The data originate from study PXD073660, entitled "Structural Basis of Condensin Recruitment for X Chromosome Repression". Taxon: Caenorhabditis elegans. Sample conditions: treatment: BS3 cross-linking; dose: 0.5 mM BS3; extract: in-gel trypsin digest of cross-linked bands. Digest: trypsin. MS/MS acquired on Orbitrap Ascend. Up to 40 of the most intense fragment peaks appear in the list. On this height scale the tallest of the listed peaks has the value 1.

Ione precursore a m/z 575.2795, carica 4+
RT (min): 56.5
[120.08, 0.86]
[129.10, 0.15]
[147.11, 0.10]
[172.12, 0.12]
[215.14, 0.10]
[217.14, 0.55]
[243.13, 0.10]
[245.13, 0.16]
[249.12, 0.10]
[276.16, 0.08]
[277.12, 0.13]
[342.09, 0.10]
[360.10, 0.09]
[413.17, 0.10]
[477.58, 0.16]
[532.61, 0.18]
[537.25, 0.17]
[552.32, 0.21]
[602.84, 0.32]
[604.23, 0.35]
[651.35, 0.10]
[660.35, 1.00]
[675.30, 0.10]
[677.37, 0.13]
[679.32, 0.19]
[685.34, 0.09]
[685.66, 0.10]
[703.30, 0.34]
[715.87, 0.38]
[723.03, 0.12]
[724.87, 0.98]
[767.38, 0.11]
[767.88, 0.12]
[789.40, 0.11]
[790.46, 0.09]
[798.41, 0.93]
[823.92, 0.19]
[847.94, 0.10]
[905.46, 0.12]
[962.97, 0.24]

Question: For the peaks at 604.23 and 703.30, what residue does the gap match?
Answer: A residue mass of 99.07, that of valine (V), matches the observed gap of 99.07.

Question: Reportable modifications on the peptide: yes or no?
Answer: Yes, report carbamidomethylation on C15.

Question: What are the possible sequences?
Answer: MLEDDVFEDTANKIC[+57.0215]KLEK
ID confidence: confident

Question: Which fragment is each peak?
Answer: y11(2+) (660.35), y12(2+) (724.87), y13(2+) (798.41), immonium F (120.08), a2 (217.14), y12-H2O(2+) (715.87), b5 (604.23), b6 (703.30), y10(2+) (602.84), y16(2+) (962.97), y9(2+) (552.32), y13(3+) (532.61), b2 (245.13), y1-H2O (129.10), int. FE (277.12), y5 (677.37), y18(3+) (723.03), y15(2+) (905.46), y13-H2O(2+) (789.40), y14(2+) (847.94), int. LE (243.13), y11-H2O(2+) (651.35), int. LE-CO (215.14), int. FE-CO (249.12), int. EDD-H2O (342.09), a6 (675.30), y1 (147.11), int. EDD (360.10), y2 (276.16)

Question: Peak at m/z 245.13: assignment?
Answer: The peak at m/z 245.13 is assigned to b2, which represents the first 2 residues (ML), charge 1+.